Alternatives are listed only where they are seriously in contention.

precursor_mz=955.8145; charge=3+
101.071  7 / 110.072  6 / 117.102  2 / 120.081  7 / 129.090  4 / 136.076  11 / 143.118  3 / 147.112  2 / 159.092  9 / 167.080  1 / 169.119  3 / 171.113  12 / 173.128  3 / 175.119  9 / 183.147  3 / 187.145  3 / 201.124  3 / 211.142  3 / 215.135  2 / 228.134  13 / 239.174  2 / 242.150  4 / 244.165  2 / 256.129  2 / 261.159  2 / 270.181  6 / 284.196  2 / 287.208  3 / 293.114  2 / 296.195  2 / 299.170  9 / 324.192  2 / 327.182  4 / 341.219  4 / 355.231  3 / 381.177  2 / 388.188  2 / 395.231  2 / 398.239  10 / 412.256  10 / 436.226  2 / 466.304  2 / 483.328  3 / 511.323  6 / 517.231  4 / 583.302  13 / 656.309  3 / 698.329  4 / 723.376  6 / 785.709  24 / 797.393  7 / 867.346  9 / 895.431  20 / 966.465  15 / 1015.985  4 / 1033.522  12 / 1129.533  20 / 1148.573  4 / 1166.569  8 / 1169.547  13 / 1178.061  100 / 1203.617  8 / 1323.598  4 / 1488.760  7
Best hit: VAVQLPPGEEQNDWVAVHVVDFFNR, probability 0.99
Modifications: none; Molecular formula: C131H193N35O38; Mass error: -1.0 ppm; Bond coverage: 13 of 24; Source protein: MOB kinase activator 3A (MOB3A, A0A1D5PZY9); Measured neutral mass: 2864.422 Da
Assignments: 101.07 = imm. Q, 110.07 = imm. H, 120.08 = imm. F, 143.12 = a2, 159.09 = imm. W, 171.11 = b2, 175.12 = y1, 183.15 = int LP-CO, 211.14 = int LP, 228.13 = int VQ, 242.15 = int QL, 270.18 = b3, 299.17 = int AVQ, 341.22 = int VQL, 381.18 = int PPGE, 398.24 = b4, 412.26 = int AVQL, 436.23 = y3, 483.33 = a5, 511.32 = b5, 583.30 = y4, 698.33 = y5, 797.39 = y6, 1033.52 = y8, 1129.53 = y19²⁺, 1169.55 = y20-NH3²⁺, 1178.06 = y20²⁺, 1203.62 = y10, 1488.76 = y12

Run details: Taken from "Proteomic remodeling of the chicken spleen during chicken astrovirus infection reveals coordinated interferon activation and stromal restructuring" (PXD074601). Derived from Gallus gallus. Recorded for this sample: strain: specific-pathogen-free White Leghorn; material: spleen; time: 4 days post-infection. Digestion was done with trypsin. Acquired on Q Exactive.